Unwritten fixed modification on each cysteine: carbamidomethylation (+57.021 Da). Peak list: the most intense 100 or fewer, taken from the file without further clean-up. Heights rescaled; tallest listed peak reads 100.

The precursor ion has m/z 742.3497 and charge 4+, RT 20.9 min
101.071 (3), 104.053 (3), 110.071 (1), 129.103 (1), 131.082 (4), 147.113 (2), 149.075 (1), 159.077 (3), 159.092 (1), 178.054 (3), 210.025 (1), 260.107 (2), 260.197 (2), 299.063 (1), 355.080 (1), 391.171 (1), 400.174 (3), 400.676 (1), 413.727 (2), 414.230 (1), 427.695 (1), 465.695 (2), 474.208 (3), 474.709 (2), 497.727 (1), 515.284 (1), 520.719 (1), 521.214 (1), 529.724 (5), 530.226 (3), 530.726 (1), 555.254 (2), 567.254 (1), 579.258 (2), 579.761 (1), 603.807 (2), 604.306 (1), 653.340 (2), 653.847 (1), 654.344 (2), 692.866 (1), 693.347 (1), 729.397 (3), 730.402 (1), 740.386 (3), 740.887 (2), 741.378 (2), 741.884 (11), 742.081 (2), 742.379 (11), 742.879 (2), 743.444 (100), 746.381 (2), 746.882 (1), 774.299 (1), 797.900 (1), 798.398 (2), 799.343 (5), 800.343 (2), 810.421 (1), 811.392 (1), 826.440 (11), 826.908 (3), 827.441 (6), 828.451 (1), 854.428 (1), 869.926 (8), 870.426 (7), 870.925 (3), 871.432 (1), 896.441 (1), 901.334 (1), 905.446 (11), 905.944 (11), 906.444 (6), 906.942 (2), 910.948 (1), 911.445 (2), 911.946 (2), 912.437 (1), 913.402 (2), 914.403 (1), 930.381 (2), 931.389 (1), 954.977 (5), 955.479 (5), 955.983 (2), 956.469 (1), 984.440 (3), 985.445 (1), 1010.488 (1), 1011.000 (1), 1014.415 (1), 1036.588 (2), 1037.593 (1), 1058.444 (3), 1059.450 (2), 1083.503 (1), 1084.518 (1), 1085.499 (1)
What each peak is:
y17++: 905.446
y17++ iso1: 905.944
y16++: 869.926
y16++ iso1: 870.426
y17++ iso2: 906.444
y18++: 954.977
y18++ iso1: 955.479
b10++: 529.724
b8: 799.343
a2: 131.082
y16++ iso2: 870.925
b10: 1058.444
imm. Q: 101.071
y13++: 740.386
imm. M: 104.053
b8++: 400.174
b2: 159.077
b10++ iso1: 530.226
y6: 729.397
y18++ iso2: 955.983
y13++ iso1: 740.887
y2: 260.197
b9: 930.381
y7++: 413.727
y1: 147.113
b8 iso1: 800.343
b6: 555.254
y17++ iso3: 906.942
b11++: 579.258
y9: 1036.588
b10 iso1: 1059.450
int MQ: 260.107
y14++ iso1: 798.398
b9++: 465.695
y16++ iso3: 871.432
imm. H: 110.071
int PPGWE: 567.254
y1-H2O: 129.103
imm. W: 159.092
y20++: 1084.518
b8++ iso1: 400.676
b10++ iso2: 530.726
b11++ iso1: 579.761
y14++: 797.900
y7++ iso1: 414.230
b9 iso1: 931.389
y6 iso1: 730.402
y17-H2O++: 896.441
b8-H2O++: 391.171
b10-NH3++: 521.214
y9 iso1: 1037.593
y19-NH3++: 1010.488
b10-H2O++: 520.719
Assignment: SAATHSPM(+15.99)MQVASGN(+0.98)GDRDPLPPGWEIK, probability 98%
Mods: oxidation on M8 and deamidation on N15; Elemental formula: C126H196N36O43S2; Mass error: -0.0 ppm; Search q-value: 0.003; Taxon: Homo sapiens; Measured neutral mass: 2965.370 Da

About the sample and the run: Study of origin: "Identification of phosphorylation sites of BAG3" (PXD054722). The sample is from Homo sapiens. The study asks which BAG3 residues are phosphorylated by CaMKII, a kinase activated during proteasome inhibition. FLAG-tagged BAG3 was co-expressed in HEK293 cells with an empty Myc vector or with CaMKIIβ or CaMKIIδ (D-S) Myc constructs. BAG3 was then immunopurified and its phosphosites were mapped by LC-MS/MS. Sample details: strain: HEK293; material: cells; genotype: BAG3-FLAG + CaMKIIβ(D-S)-Myc overexpression; extract: anti-FLAG immunoprecipitate, BAG3 gel band, trypsin digest. Digestion of the proteins employed trypsin. Spectra were acquired by HCD fragmentation; the instrument was Q Exactive.